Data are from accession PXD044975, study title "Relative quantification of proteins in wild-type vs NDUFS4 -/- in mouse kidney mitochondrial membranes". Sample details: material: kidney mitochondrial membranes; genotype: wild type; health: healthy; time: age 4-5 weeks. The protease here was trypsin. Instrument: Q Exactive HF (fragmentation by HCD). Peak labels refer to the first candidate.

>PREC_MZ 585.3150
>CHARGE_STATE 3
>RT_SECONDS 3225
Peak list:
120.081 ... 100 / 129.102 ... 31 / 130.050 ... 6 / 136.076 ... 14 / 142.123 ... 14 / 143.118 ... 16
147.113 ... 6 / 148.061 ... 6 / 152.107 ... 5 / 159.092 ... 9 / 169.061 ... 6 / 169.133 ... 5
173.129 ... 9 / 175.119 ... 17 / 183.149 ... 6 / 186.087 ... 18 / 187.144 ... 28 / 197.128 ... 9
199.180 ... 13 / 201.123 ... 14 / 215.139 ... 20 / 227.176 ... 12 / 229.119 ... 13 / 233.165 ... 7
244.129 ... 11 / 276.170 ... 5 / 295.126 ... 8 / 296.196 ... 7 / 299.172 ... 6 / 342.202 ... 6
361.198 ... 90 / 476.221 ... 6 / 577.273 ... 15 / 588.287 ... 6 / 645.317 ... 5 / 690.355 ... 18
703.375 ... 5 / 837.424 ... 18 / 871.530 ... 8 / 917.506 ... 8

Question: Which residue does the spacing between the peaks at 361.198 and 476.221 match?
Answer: For a gap of 115.023, the match is aspartate (D), with residue mass 115.027.

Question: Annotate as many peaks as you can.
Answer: 175.119 [y1 +R], 361.198 [y2 +W], 476.221 [y3 +D], 577.273 [y4 +T], 690.355 [y5 +L], 837.424 [y6 +F], 215.139 [b2 +LT], 917.506 [b8], 197.128 [b2-H2O], 296.196 [b3-H2O], 187.144 [a2], 173.129 [internal TV-CO], 201.123 [internal TV], 244.129 [internal KD], 276.170 [internal FK], 120.081 [imm F], 159.092 [imm W]

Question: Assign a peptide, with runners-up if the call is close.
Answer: LTVFKDNVFLTDWR
Chance of being right: 99%

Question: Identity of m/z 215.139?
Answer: Peak m/z 215.139 -> b2: the first 2 residues (LT), charge 1+.

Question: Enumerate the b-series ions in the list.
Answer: b2 and b8.

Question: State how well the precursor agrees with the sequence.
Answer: With a calculated m/z of 585.3139, the error comes to +1.9 ppm.

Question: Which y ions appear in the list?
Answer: y1, y2, y3, y4, y5 and y6.